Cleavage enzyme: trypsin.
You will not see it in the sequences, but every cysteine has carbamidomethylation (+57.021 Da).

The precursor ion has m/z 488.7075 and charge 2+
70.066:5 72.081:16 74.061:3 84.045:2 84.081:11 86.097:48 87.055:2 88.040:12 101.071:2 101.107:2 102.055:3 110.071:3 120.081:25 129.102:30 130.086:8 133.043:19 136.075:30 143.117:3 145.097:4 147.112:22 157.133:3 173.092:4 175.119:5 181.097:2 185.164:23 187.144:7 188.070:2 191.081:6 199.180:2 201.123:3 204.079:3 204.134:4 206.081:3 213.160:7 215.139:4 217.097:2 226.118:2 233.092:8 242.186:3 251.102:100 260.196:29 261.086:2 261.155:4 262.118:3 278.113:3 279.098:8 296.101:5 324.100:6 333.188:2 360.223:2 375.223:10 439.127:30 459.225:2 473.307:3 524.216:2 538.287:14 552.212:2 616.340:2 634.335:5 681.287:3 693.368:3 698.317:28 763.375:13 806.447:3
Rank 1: DYCYDLK, very strong
Mass error: -0.3 ppm | Cleavages seen: 5 of 6 | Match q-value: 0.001 | Measured neutral mass: 975.400 Da | Residues the ladder does not order: D1-Y2
Marked peaks:
imm K-NH3 84.081
imm L/I 86.097
a1 88.040
imm K 101.107
y1-H2O 129.102
y1-NH3 130.086
imm C(cam) 133.043
imm Y 136.075
y1 147.112
y2-H2O 242.186
a2 251.102
y2 260.196
b2-H2O 261.086
b2 279.098
internal YC 324.100
y3 375.223
b3 439.127
y4 538.287
internal CYDL 552.212
y5-NH3 681.287
y5 698.317